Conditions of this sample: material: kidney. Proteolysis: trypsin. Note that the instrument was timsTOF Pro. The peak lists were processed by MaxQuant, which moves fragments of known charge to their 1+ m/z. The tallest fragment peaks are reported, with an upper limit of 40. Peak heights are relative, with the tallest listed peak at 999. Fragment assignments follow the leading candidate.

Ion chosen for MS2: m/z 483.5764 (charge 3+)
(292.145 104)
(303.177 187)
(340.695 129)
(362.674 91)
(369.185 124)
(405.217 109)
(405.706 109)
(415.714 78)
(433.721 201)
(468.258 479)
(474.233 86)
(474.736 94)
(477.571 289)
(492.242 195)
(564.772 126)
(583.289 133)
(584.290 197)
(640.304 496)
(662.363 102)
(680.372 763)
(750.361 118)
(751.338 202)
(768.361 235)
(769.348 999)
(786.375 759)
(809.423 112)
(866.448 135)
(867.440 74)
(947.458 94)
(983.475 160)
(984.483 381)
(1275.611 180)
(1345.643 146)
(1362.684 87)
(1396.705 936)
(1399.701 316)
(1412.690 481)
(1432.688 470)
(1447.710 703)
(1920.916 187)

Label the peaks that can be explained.
769.348: b7 | 680.372: y4 | 640.304: b6 | 468.258: b4 | 477.571: precursor-H2O+++ | 751.338: b7-H2O | 433.721: y6++ | 492.242: b8++ | 303.177: y2 | 983.475: b8 | 866.448: y6 | 583.289: b5 | 340.695: y4++ | 564.772: b9-H2O++ | 369.185: b3 | 809.423: y5 | 405.217: y5++ | 292.145: b5++ | 662.363: y4-H2O

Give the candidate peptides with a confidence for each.
RPDVDGEK[hydroxyisobutyryl]YQR
Probability correct: 90%
Close rivals: none in contention

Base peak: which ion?
The signal at m/z 769.348 corresponds to b7, namely the first 7 residues (RPDVDGE), charge 1+.

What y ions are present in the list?
y2, y4, y5 and y6.

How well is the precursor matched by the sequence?
m/z (calc) = 483.5758; error = +1.3 ppm.

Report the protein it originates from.
Small ribosomal subunit protein bS1m (Mrps28, Q9CY16), residues 125 to 135.